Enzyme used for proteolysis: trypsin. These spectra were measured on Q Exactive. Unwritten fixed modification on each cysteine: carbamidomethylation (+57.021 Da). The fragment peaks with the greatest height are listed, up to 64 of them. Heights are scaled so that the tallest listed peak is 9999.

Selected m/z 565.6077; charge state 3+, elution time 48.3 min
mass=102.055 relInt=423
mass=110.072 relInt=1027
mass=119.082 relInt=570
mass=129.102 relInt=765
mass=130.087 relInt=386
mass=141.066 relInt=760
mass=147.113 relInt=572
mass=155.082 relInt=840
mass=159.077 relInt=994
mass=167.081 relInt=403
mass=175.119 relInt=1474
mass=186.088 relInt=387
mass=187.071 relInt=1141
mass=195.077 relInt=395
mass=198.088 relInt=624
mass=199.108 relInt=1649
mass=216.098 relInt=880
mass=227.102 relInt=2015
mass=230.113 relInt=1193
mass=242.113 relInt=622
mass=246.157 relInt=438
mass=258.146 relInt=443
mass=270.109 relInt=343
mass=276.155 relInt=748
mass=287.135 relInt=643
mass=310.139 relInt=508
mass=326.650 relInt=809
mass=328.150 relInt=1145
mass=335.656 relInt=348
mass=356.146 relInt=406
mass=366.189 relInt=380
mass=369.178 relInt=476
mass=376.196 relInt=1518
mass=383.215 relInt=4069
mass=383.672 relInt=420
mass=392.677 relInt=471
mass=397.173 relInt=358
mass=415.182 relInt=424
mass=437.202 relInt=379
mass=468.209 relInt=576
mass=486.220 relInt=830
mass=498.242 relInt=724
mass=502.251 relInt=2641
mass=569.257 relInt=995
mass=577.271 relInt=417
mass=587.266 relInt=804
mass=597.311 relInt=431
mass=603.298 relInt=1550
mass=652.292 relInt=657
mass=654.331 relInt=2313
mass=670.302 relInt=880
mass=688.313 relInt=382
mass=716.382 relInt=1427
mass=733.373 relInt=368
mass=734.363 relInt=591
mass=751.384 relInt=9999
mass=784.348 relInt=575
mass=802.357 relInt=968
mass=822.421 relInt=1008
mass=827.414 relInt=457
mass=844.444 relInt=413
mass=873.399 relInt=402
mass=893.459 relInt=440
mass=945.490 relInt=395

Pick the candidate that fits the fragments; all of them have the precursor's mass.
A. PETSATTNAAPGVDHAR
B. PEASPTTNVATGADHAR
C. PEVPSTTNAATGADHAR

A. Matched ions (b and y): 18 for A, 5 for B and 5 for C.

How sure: 99%
Assignments:
E immonium 102.055
H immonium 110.072
SA-H2O internal 141.066
PG internal 155.082
SA internal 159.077
y1 175.119
NA internal 186.088
TN-H2O internal 198.088
a2 199.108
TN internal 216.098
b2 227.102
y2 246.157
TNA internal 287.135
b3-H2O 310.139
b3 328.150
y3-NH3 366.189
PGVD internal 369.178
y7^2 376.196
y3 383.215
b4-H2O 397.173
b4 415.182
b5-H2O 468.209
b5 486.220
y4 498.242
b6-H2O 569.257
PGVDHA internal 577.271
b6 587.266
y5 597.311
y6 654.331
b7-H2O 670.302
b7 688.313
y7-H2O 733.373
y7-NH3 734.363
y7 751.384
b8-H2O 784.348
b8 802.357
y8 822.421
b9 873.399
y9 893.459
Likely also present: GETQLTPEEK [z=2] - y1 147.113, b2 187.071, y2 276.155, y4 502.251, y5 603.298, y6 716.382, y7 844.444, y8 945.490